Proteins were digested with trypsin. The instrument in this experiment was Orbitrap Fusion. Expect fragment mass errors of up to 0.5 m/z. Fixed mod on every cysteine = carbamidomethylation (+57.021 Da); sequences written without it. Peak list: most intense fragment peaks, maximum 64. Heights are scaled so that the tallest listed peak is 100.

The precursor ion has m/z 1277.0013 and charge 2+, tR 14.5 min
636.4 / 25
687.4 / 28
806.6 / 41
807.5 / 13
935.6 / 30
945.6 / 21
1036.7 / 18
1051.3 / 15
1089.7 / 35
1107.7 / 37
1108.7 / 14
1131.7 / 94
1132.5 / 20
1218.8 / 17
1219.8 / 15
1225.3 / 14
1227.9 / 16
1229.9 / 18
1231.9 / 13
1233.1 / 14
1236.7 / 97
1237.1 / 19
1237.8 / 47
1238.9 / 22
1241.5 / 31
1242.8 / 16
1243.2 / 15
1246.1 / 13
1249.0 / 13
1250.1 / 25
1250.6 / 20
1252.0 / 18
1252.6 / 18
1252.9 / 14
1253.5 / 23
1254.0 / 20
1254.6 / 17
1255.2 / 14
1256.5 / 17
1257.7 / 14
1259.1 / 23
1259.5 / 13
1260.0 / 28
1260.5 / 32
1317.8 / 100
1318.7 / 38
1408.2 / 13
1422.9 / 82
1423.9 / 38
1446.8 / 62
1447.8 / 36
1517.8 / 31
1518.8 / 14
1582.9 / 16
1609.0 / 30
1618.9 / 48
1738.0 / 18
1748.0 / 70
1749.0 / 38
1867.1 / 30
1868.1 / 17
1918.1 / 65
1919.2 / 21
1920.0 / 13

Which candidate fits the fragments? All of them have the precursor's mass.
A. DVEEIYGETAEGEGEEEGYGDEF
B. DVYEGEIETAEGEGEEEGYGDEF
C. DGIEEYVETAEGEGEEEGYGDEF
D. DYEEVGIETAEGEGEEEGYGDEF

Answer: D

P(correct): 99%
Ion assignments:
- b5, 636.4
- y6, 687.4
- b7, 806.6
- b7 iso1, 807.5
- b8, 935.6
- y8, 945.6
- b9, 1036.7
- b10-H2O, 1089.7
- b10, 1107.7
- b10 iso1, 1108.7
- y10, 1131.7
- y10 iso1, 1132.5
- b11-H2O, 1218.8
- b11-H2O iso1, 1219.8
- b11, 1236.7
- y11-H2O, 1242.8
- y11, 1260.5
- y12, 1317.8
- y12 iso1, 1318.7
- b13, 1422.9
- b13 iso1, 1423.9
- y13, 1446.8
- y13 iso1, 1447.8
- y14, 1517.8
- y14 iso1, 1518.8
- b15, 1609.0
- y15, 1618.9
- b16, 1738.0
- y16, 1748.0
- y16 iso1, 1749.0
- b17, 1867.1
- b17 iso1, 1868.1
- y18, 1918.1
- y18 iso1, 1919.2